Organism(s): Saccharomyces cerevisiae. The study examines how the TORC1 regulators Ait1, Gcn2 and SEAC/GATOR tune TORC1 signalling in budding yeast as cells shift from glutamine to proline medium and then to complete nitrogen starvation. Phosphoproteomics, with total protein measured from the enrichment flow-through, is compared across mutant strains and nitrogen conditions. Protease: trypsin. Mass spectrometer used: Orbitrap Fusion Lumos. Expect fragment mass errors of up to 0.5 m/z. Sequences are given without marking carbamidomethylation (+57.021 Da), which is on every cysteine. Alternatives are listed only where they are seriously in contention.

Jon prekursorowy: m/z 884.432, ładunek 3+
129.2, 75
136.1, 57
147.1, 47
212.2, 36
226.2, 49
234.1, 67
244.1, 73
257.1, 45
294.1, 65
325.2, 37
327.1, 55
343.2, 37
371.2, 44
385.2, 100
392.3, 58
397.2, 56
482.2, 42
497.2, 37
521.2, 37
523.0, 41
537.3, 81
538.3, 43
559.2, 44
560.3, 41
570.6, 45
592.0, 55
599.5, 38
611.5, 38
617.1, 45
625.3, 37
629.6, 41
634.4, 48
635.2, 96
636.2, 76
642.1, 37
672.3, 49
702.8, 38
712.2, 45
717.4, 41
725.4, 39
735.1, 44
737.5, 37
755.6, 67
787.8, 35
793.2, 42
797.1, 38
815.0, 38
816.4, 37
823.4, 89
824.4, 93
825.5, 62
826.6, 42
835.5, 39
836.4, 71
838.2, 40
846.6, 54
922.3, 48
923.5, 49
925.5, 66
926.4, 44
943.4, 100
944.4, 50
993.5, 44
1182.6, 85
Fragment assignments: {"y1": 147.1, "y2": 244.1, "y5": 635.2, "y7": 823.4, "y8": 922.3, "y9": 993.5, "b2": 257.1, "b3": 385.2, "b4": 482.2, "b9": 943.4, "y2-H2O": 226.2, "y5-H3PO4": 537.3, "y7-H3PO4": 725.4, "b9 13C": 944.4}
Peptide call: KQQPTGDSTPSGTATNSAVSTPLT(+79.97)PK (high)
Modifications: phosphorylation on T24
Elemental formula: C107H180N31O45P
Calculated mass: 2650.2487 Da
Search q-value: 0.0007
Source protein: CCR4-Not complex 3'-5'-exoribonuclease subunit Ccr4 (CCR4, P31384)
Taxon: Saccharomyces cerevisiae
Observed mass: 2650.274 Da